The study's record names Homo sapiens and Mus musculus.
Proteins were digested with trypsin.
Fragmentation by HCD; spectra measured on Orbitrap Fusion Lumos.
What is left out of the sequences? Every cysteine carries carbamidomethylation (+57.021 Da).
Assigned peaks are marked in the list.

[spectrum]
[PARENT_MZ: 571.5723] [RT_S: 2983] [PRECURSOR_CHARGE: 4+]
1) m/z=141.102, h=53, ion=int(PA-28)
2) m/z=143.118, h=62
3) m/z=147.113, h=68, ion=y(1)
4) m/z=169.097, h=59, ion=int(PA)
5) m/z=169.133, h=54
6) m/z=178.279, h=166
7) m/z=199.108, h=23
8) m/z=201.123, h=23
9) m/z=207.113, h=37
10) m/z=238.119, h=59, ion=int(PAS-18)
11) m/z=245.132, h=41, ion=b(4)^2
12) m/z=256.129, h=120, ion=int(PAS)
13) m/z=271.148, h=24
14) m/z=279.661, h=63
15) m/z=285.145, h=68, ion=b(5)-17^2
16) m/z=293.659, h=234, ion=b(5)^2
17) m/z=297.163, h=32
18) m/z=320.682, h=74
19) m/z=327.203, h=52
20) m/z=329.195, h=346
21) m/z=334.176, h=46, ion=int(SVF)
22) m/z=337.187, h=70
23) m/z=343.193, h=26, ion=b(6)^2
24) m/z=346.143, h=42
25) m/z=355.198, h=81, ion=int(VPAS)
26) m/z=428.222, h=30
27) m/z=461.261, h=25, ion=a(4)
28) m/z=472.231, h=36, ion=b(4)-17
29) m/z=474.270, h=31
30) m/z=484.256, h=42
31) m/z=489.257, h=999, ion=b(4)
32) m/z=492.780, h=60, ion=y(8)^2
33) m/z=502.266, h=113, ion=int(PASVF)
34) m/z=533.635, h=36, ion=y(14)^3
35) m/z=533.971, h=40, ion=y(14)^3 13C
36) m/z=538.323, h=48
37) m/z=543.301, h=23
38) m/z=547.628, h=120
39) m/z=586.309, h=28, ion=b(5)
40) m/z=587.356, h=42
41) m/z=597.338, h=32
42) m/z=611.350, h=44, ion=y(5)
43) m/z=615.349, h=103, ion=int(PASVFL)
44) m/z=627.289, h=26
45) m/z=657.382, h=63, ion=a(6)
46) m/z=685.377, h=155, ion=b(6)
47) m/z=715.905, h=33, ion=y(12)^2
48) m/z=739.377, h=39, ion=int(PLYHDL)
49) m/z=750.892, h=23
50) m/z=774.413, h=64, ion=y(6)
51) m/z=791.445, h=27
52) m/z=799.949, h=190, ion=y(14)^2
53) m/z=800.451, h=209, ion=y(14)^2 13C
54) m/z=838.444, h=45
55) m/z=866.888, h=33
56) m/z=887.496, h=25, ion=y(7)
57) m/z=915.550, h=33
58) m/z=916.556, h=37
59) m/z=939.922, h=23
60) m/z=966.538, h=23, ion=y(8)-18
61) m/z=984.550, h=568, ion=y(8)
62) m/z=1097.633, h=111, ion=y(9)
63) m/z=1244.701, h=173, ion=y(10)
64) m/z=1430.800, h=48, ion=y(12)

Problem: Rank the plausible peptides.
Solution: FRANPVPASVFLPLYHDLVK
Confidence: 0.99
Alternatives: nothing close

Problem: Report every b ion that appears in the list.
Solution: b4, b5 and b6.

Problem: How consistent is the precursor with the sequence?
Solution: From the calculated m/z, 571.5717, an error of +1.1 ppm follows.

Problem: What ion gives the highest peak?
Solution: m/z 489.257 corresponds to b(4), i.e. the first 4 residues (FRAN), charge 1+.

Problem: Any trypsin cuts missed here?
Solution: 1, after R2.